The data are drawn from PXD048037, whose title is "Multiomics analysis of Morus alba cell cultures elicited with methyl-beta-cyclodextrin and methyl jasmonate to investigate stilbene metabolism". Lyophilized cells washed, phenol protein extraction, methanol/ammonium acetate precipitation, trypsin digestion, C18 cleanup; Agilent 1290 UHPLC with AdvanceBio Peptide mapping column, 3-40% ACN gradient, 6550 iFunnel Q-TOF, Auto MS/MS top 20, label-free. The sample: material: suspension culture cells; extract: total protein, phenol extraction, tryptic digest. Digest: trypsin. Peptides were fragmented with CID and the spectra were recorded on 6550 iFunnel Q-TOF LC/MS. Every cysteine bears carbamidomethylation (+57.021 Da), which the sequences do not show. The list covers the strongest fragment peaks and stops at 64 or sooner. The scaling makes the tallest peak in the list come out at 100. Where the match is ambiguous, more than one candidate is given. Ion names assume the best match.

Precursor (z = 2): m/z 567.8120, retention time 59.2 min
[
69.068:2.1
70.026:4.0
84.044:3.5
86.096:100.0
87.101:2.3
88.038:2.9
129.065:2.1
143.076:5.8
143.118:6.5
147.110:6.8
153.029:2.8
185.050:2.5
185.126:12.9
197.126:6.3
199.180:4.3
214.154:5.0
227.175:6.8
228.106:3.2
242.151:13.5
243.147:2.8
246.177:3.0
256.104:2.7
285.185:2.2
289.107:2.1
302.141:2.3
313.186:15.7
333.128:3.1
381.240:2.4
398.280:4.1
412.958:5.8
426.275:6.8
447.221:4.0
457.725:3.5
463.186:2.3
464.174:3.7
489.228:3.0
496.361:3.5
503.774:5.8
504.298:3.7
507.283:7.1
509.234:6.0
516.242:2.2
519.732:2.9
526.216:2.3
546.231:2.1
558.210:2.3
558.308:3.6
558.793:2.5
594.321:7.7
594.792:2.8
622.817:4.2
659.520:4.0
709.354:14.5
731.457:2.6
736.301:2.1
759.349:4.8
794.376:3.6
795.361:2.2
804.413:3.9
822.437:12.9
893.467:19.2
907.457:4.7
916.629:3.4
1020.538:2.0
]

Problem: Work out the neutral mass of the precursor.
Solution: Mass (neutral) 1133.609 Da, computed as (m/z − 1.00728) × 2.

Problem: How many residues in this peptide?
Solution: Number of residues: 11.

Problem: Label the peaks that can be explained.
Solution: 86.096 is immonium L/I; 129.065 is b2; 147.110 is y1; 185.126 is int. IA; 214.154 is a3; 242.151 is b3; 246.177 is y2; 313.186 is b4; 426.275 is b5; 464.174 is int. N[Deamidated]SNF; 503.774 is y9 2+; 507.283 is y4; 594.321 is y5; 709.354 is y6; 804.413 is y7-H2O; 822.437 is y7; 893.467 is y8

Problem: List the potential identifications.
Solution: AGIALN[Deamidated]SNFVK [confident]